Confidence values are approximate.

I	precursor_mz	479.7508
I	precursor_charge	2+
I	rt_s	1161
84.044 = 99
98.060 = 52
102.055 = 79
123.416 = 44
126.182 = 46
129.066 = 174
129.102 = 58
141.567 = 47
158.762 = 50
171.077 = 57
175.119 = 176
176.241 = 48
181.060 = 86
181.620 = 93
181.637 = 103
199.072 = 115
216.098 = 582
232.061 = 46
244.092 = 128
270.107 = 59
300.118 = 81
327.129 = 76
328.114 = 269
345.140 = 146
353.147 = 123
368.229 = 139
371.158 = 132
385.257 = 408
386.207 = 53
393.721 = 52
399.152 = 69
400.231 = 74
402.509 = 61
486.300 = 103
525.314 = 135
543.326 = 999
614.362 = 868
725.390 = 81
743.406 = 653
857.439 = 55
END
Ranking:
#1 TNEAGTPLR (99%)
Formula: C39H67N13O15; Calculated mass: 957.4880 Da; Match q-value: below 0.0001; Order taken from the database: P7-L8
Identified fragments:
* 84.044 = E-H2O immonium
* 102.055 = E immonium
* 129.066 = int AG
* 175.119 = y1
* 199.072 = b2-NH3
* 216.098 = b2
* 244.092 = int NE
* 327.129 = b3-H2O
* 328.114 = b3-NH3
* 345.140 = b3
* 368.229 = y3-NH3
* 385.257 = y3
* 399.152 = b4-NH3
* 486.300 = y4
* 525.314 = y5-H2O
* 543.326 = y5
* 614.362 = y6
* 725.390 = y7-H2O
* 743.406 = y7
* 857.439 = y8

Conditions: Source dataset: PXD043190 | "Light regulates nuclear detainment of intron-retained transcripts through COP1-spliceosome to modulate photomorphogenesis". Sample organism: Arabidopsis thaliana. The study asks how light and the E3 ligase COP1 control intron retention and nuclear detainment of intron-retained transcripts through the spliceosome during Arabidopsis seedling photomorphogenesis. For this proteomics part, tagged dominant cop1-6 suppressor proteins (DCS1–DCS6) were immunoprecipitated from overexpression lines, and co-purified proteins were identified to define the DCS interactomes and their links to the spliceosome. Conditions of this sample: genotype: DCS1 overexpression (YFP tag); treatment: immunoprecipitation bait DCS1 (YFP tag). The peptides result from digestion with trypsin. Instrument = Orbitrap Fusion; fragmentation = HCD.